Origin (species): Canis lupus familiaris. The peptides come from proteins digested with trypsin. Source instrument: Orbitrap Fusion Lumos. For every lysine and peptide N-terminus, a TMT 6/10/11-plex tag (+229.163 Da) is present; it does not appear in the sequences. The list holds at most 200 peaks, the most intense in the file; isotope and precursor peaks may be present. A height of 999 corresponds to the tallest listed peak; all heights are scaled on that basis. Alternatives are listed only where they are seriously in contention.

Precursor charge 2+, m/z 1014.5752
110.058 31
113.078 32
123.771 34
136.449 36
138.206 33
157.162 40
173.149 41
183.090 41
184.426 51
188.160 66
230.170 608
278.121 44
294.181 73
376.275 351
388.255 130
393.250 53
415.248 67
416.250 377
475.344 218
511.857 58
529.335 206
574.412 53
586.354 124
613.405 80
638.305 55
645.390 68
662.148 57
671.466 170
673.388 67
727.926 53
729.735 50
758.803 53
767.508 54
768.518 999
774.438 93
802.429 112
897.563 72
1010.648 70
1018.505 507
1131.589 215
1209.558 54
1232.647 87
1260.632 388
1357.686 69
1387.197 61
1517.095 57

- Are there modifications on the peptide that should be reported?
  No modifications to list.

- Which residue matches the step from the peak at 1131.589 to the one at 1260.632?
  The match is glutamate (E): gap 129.043, residue mass 129.043.

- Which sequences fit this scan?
  WIGSETDLEPPVVK
Conf.: 0.99
Not ruled out: none

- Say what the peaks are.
  230.170: tag ion
294.181: PPV internal
376.275: y1
388.255: a1
393.250: PPVV internal
416.250: b1
475.344: y2
529.335: b2
574.412: y3
586.354: b3
645.390: a4
671.466: y4
673.388: b4
768.518: y5
774.438: a5
802.429: b5
897.563: y6
1010.648: y7
1018.505: b7
1131.589: b8
1260.632: b9
1357.686: b10